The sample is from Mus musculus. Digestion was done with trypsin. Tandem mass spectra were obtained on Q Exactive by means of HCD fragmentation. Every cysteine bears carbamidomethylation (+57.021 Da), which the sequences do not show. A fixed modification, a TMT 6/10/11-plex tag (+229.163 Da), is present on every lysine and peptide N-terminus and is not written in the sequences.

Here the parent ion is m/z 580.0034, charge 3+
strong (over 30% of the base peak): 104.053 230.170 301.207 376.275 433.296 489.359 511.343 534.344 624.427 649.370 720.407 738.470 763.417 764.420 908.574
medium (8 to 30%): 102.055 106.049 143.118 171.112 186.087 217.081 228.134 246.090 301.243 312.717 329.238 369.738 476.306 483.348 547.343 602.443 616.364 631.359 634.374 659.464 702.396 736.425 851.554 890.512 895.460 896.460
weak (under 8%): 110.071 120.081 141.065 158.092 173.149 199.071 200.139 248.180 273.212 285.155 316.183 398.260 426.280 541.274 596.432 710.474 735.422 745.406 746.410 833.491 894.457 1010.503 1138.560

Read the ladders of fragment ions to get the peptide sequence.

For precursor m/z 580.0034 and charge 3+: neutral mass 1736.988 Da.

y ladder from the C-terminus, baseline water + proton = 19.018:
y1 376.275: +357.257 = K(+229.16)
y2 489.359: +113.084 = L/I
y3 602.443: +113.084 = L/I
y4 659.464: +57.021 = G
From: last y ion; to: whole peptide (MH+); difference: 1078.53 = an unassigned stretch

Series: b; read from: N-terminus; start: a proton (1.007):
b1 329.238: +328.231 = V with the terminal +229.16
b2 476.306: +147.068 = F
b3 547.343: +71.037 = A
b4 634.374: +87.031 = S
b5 763.417: +129.043 = E
b6 894.457: +131.040 = M

Joining the ladders at b 894.457 and y 659.464: 185.08 = a gap, perhaps A + N, or G + Q

These singly charged ions give only part of the sequence: VFASEM[185.08]GLLK. L stands for leucine or isoleucine, which have the same mass.

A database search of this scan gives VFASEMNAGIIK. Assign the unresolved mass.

- NA: calculated 185.080, observed 185.08
Calculated mass 1736.990 Da; observed 1736.988 Da.

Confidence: 0.99
Ion assignments: 102.055 imm. E; 104.053 imm. M; 120.081 imm. F; 230.170 tag ion; 301.243 a1; 329.238 b1; 376.275 y1; 476.306 b2; 489.359 y2; 547.343 b3; 602.443 y3; 616.364 b4-H2O; 634.374 b4; 659.464 y4; 735.422 a5; 745.406 b5-H2O; 763.417 b5; 894.457 b6